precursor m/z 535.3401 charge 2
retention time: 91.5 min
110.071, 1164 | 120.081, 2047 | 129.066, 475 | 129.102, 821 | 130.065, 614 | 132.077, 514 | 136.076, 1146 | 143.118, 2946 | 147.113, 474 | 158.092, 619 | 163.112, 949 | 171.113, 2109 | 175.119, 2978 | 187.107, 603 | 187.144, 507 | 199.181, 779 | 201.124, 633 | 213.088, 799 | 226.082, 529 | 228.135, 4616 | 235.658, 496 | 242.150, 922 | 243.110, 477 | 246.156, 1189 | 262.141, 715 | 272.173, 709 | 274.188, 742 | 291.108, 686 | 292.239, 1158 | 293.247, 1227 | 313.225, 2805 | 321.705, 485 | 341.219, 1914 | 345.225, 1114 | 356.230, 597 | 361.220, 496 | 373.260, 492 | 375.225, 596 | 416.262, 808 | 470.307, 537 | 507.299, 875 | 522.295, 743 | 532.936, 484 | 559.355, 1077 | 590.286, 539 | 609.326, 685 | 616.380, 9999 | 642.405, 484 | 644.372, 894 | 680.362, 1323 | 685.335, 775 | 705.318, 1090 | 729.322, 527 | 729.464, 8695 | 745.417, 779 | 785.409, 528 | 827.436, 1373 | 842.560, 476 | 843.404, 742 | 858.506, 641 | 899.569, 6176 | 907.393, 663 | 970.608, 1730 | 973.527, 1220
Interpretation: VAGLIGTIGIR
Posterior probability: 99%
Alternative assignments: none
Modifications: none; Share of listed intensity explained: 57%; Protein: UDP-N-acetylmuramoyl-L-alanyl-D-glutamate--2,6-diaminopimelate ligase (murE, P9WJL3); Position in protein: 174-184; Organism: Mycobacterium tuberculosis
Labelled peaks: AG internal at 129.066; a2 at 143.118; y1-NH3 at 158.092; b2 at 171.113; y1 at 175.119; b3 at 228.135; AGL internal at 242.150; a4 at 313.225; b4 at 341.219; y3 at 345.225; y7-H2O²⁺ at 356.230; y5 at 559.355; y6 at 616.380; y7 at 729.464; y9 at 899.569; y10 at 970.608

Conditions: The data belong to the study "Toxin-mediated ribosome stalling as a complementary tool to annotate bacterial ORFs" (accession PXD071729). The sample originates from Mycobacterium tuberculosis H37Rv. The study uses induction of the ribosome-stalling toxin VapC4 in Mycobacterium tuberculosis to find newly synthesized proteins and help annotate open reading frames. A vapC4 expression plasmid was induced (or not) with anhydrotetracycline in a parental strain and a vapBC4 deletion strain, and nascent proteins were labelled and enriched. The proteins were cleaved with trypsin. Mass spectrometer used: Orbitrap Eclipse.